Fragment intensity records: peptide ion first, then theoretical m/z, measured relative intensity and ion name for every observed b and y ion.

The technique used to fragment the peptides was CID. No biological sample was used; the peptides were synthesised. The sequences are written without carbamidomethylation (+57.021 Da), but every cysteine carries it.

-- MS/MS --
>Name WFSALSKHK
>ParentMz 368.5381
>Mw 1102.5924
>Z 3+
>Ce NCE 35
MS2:
(147.113;17) y(1)+,
(250.153;5) y(4)++,
(284.172;14) y(2)+,
(306.695;16) y(5)++,
(334.155;26) b(2)+,
(342.214;13) y(6)++,
(385.730;85) y(7)++,
(412.267;6) y(3)+,
(421.187;10) b(3)+,
(459.264;100) y(8)++,
(479.251;36) b(8)++,
(492.224;4) b(4)+,
(499.299;11) y(4)+,
(605.308;6) b(5)+,
(612.383;1) y(5)+,
(692.340;1) b(6)+,
(820.435;1) b(7)+

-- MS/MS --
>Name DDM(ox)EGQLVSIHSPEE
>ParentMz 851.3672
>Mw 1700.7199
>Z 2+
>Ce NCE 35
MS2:
(277.103;1) y(2)+,
(374.156;4) y(3)+,
(378.097;1) b(3)+,
(449.219;1) y(8)++,
(461.188;4) y(4)+,
(507.139;2) b(4)+,
(564.161;2) b(5)+,
(598.247;19) y(5)+,
(598.301;19) y(11)++,
(621.277;1) b(11)++,
(662.823;1) y(12)++,
(692.219;6) b(6)+,
(711.331;7) y(6)+,
(713.319;1) b(13)++,
(736.340;3) y(13)++,
(777.841;7) b(14)++,
(793.854;1) y(14)++,
(798.363;100) y(7)+,
(805.303;16) b(7)+,
(897.431;21) y(8)+,
(904.372;50) b(8)+,
(991.404;5) b(9)+,
(1010.515;16) y(9)+,
(1104.488;5) b(10)+,
(1138.574;2) y(10)+,
(1195.595;7) y(11)+,
(1241.547;4) b(11)+,
(1324.638;3) y(12)+,
(1328.579;4) b(12)+,
(1425.631;1) b(13)+,
(1471.673;1) y(13)+,
(1554.674;1) b(14)+

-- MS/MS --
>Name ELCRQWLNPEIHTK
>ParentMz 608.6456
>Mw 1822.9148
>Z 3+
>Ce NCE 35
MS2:
(193.113;1) y(3)++,
(243.134;2) b(2)+,
(248.160;3) y(2)+,
(314.177;1) y(5)++,
(362.703;35) y(6)++,
(385.219;8) y(3)+,
(403.165;2) b(3)+,
(419.725;25) y(7)++,
(437.205;7) b(6)++,
(476.267;5) y(8)++,
(493.747;24) b(7)++,
(498.303;7) y(4)+,
(550.769;22) b(8)++,
(559.266;2) b(4)+,
(599.295;10) b(9)++,
(627.346;5) y(5)+,
(633.336;1) y(10)++,
(663.817;1) b(10)++,
(687.324;4) b(5)+,
(711.386;6) y(11)++,
(720.359;1) b(11)++,
(724.399;100) y(6)+,
(788.888;5) b(12)++,
(791.401;25) y(12)++,
(838.442;59) y(7)+,
(839.412;32) b(13)++,
(847.943;1) y(13)++,
(873.404;9) b(6)+,
(951.526;7) y(8)+,
(986.488;8) b(7)+,
(1100.531;6) b(8)+,
(1137.605;1) y(9)+,
(1197.583;1) b(9)+,
(1265.664;1) y(10)+,
(1326.626;1) b(10)+,
(1421.765;1) y(11)+,
(1439.710;1) b(11)+

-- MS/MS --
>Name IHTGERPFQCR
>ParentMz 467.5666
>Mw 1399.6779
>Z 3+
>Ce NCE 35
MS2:
(175.119;1) y(1)+,
(205.113;1) b(4)++,
(232.108;1) y(3)++,
(251.150;25) b(2)+,
(305.642;1) y(4)++,
(335.150;1) y(2)+,
(347.685;1) b(6)++,
(352.198;3) b(3)+,
(354.168;1) y(5)++,
(396.212;1) b(7)++,
(409.219;1) b(4)+,
(432.219;1) y(6)++,
(463.208;2) y(3)+,
(496.740;1) y(7)++,
(525.251;10) y(8)++,
(533.775;1) b(9)++,
(538.262;1) b(5)+,
(575.775;100) y(9)++,
(610.277;1) y(4)+,
(613.790;1) b(10)++,
(644.304;4) y(10)++,
(694.363;1) b(6)+,
(707.329;1) y(5)+

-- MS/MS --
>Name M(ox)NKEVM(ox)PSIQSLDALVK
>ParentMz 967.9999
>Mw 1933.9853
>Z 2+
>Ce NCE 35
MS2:
(359.265;3) y(3)+,
(390.181;3) b(3)+,
(430.302;17) y(4)+,
(437.256;1) y(8)++,
(475.210;1) b(8)++,
(519.223;9) b(4)+,
(537.314;3) y(10)++,
(545.329;7) y(5)+,
(618.292;15) b(5)+,
(639.297;2) b(11)++,
(658.413;7) y(6)+,
(659.358;3) y(12)++,
(695.839;1) b(12)++,
(745.445;11) y(7)+,
(753.352;7) b(13)++,
(765.327;26) b(6)+,
(773.413;4) y(14)++,
(788.871;4) b(14)++,
(837.461;23) y(15)++,
(845.413;12) b(15)++,
(873.504;12) y(8)+,
(894.947;18) b(16)++,
(949.412;23) b(8)+,
(986.588;5) y(9)+,
(1062.496;5) b(9)+,
(1073.620;5) y(10)+,
(1170.673;100) y(11)+,
(1190.554;6) b(10)+,
(1277.586;2) b(11)+,
(1317.708;35) y(12)+,
(1390.671;4) b(12)+,
(1416.777;18) y(13)+,
(1505.697;19) b(13)+,
(1545.819;17) y(14)+,
(1576.734;3) b(14)+,
(1673.914;1) y(15)+,
(1689.819;5) b(15)+,
(1787.957;1) y(16)+,
(1788.887;1) b(16)+

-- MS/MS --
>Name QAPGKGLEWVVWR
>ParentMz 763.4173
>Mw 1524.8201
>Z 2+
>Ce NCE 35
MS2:
(297.156;1) b(3)+,
(326.692;1) b(7)++,
(354.177;1) b(4)+,
(361.198;4) y(2)+,
(391.214;2) b(8)++,
(437.732;1) y(6)++,
(460.267;6) y(3)+,
(482.272;1) b(5)+,
(484.253;2) b(9)++,
(494.274;1) y(7)++,
(539.294;1) b(6)+,
(559.335;8) y(4)+,
(583.322;3) b(11)++,
(615.343;2) y(10)++,
(652.378;3) b(7)+,
(663.870;54) y(11)++,
(676.362;5) b(12)++,
(699.388;16) y(12)++,
(745.414;100) y(5)+,
(781.420;3) b(8)+,
(874.457;7) y(6)+,
(967.500;3) b(9)+,
(987.541;3) y(7)+,
(1044.562;27) y(8)+,
(1066.568;1) b(10)+,
(1165.636;2) b(11)+,
(1172.657;1) y(9)+,
(1229.679;1) y(10)+,
(1326.732;10) y(11)+,
(1351.716;2) b(12)+,
(1397.769;1) y(12)+

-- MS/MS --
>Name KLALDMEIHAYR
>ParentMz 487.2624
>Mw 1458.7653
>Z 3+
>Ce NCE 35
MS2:
(157.115;1) b(3)++,
(169.595;1) y(2)++,
(175.119;4) y(1)+,
(205.113;1) y(3)++,
(242.186;4) b(2)+,
(271.171;1) b(5)++,
(273.643;21) y(4)++,
(313.223;2) b(3)+,
(330.185;32) y(5)++,
(338.182;7) y(2)+,
(394.706;2) y(6)++,
(401.212;2) b(7)++,
(409.219;26) y(3)+,
(426.307;3) b(4)+,
(460.226;78) y(7)++,
(517.740;12) y(8)++,
(526.284;10) b(9)++,
(541.334;11) b(5)+,
(546.278;24) y(4)+,
(574.282;14) y(9)++,
(609.800;56) y(10)++,
(659.362;9) y(5)+,
(666.342;100) y(11)++,
(672.375;3) b(6)+,
(788.405;6) y(6)+,
(801.417;17) b(7)+,
(914.502;5) b(8)+,
(919.445;3) y(7)+,
(1034.472;3) y(8)+,
(1147.556;1) y(9)+,
(1218.594;1) y(10)+

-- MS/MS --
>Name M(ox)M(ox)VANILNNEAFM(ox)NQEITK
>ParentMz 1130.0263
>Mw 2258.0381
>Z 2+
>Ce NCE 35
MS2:
(361.245;15) y(3)+,
(394.146;14) b(3)+,
(465.184;17) b(4)+,
(490.287;24) y(4)+,
(549.268;1) y(9)++,
(579.227;20) b(5)+,
(618.346;13) y(5)+,
(670.811;3) y(11)++,
(692.311;52) b(6)+,
(727.833;4) y(12)++,
(732.389;51) y(6)+,
(784.375;7) y(13)++,
(805.395;24) b(7)+,
(879.424;62) y(7)+,
(919.438;80) b(8)+,
(933.457;6) y(16)++,
(1026.492;100) y(8)+,
(1033.480;22) b(9)+,
(1056.509;12) y(18)++,
(1097.530;71) y(9)+,
(1162.523;21) b(10)+,
(1226.572;21) y(10)+,
(1233.560;23) b(11)+,
(1340.615;38) y(11)+,
(1380.629;9) b(12)+,
(1454.658;73) y(12)+,
(1527.664;9) b(13)+,
(1567.742;52) y(13)+,
(1641.707;7) b(14)+,
(1680.826;11) y(14)+,
(1769.766;5) b(15)+,
(1794.869;13) y(15)+,
(1865.906;15) y(16)+,
(1898.808;4) b(16)+

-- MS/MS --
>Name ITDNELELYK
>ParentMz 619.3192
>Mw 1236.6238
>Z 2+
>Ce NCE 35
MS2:
(215.139;17) b(2)+,
(310.176;18) y(2)+,
(330.166;3) b(3)+,
(423.260;21) y(3)+,
(512.253;1) y(8)++,
(552.303;25) y(4)+,
(562.777;15) y(9)++,
(573.251;12) b(5)+,
(665.387;30) y(5)+,
(686.336;8) b(6)+,
(794.429;12) y(6)+,
(815.378;7) b(7)+,
(908.472;16) y(7)+,
(928.462;7) b(8)+,
(1023.499;100) y(8)+,
(1091.526;13) b(9)+,
(1124.547;29) y(9)+

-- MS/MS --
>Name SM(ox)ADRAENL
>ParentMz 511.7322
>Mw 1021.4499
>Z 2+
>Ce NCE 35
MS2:
(235.075;21) b(2)+,
(246.145;26) y(2)+,
(289.124;1) b(5)++,
(306.112;6) b(3)+,
(324.642;1) b(6)++,
(359.180;1) y(6)++,
(375.187;5) y(3)+,
(389.163;7) b(7)++,
(394.698;1) y(7)++,
(421.139;6) b(4)+,
(446.185;100) b(8)++,
(446.225;100) y(4)+,
(468.216;6) y(8)++,
(577.240;9) b(5)+,
(602.326;6) y(5)+,
(648.277;15) b(6)+,
(717.353;13) y(6)+,
(777.320;70) b(7)+,
(788.390;67) y(7)+,
(891.362;12) b(8)+,
(935.425;1) y(8)+

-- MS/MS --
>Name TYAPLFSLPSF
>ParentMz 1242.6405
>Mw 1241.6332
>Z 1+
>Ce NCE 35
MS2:
(350.171;1) y(3)+,
(433.208;1) b(4)+,
(463.255;3) y(4)+,
(546.292;1) b(5)+,
(550.287;1) y(5)+,
(693.361;16) b(6)+,
(697.356;5) y(6)+,
(780.393;8) b(7)+,
(810.440;1) y(7)+,
(893.477;100) b(8)+,
(907.492;47) y(8)+,
(978.529;20) y(9)+,
(990.529;3) b(9)+,
(1077.562;19) b(10)+,
(1141.593;1) y(10)+

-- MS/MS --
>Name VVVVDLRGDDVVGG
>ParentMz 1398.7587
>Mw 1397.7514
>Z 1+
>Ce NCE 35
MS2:
(512.308;1) b(5)+,
(561.251;1) y(6)+,
(618.273;1) y(7)+,
(625.392;1) b(6)+,
(774.374;1) y(8)+,
(781.493;7) b(7)+,
(838.515;1) b(8)+,
(887.458;100) y(9)+,
(953.541;35) b(9)+,
(1002.485;2) y(10)+,
(1068.568;87) b(10)+,
(1101.553;1) y(11)+,
(1167.637;4) b(11)+,
(1200.622;1) y(12)+,
(1266.705;4) b(12)+,
(1299.690;1) y(13)+,
(1323.727;8) b(13)+

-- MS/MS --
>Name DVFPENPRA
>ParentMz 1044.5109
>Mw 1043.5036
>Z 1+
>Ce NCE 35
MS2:
(343.209;3) y(3)+,
(362.171;1) b(3)+,
(457.252;10) y(4)+,
(459.224;1) b(4)+,
(586.294;1) y(5)+,
(588.266;1) b(5)+,
(683.347;5) y(6)+,
(702.309;1) b(6)+,
(799.362;1) b(7)+,
(830.416;5) y(7)+,
(929.484;100) y(8)+,
(955.463;12) b(8)+